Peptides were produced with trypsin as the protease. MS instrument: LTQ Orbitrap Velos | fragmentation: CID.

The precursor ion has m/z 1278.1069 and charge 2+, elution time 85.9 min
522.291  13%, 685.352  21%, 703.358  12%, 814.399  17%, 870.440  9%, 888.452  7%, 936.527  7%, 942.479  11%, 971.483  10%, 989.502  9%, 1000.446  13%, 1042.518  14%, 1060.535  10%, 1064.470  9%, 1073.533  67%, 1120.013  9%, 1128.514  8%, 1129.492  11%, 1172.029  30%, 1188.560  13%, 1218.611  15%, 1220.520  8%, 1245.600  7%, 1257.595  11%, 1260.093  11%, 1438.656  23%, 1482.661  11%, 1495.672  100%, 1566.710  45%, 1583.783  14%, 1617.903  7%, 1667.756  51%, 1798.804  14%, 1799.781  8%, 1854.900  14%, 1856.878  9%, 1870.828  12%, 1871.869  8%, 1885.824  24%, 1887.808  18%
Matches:
1. VLSQIESMTAGYSDMKEYFVEK	99%
Elemental formula: C113H175N25O38S2
Error: +0.8 ppm
Share of listed intensity explained: 77%
Bonds covered: 15 of 21
Neutral mass: 2554.199 Da
Fragment assignments: 522.291 is y(4) | 685.352 is y(5) | 814.399 is y(6) | 942.479 is y(7) | 1073.533 is y(8) | 1188.560 is y(9) | 1438.656 is y(11) | 1495.672 is y(12) | 1566.710 is y(13) | 1667.756 is y(14) | 1798.804 is y(15) | 1885.824 is y(16) | 1064.470 is y(18)++ | 1128.514 is y(19)++ | 1172.029 is y(20)++ | 888.452 is b(8) | 989.502 is b(9) | 1060.535 is b(10) | 1482.661 is b(14) | 1870.828 is b(17) | 1257.595 is y(10)-H2O | 1120.013 is y(19)-NH3++ | 870.440 is b(8)-H2O | 971.483 is b(9)-H2O | 1042.518 is b(10)-H2O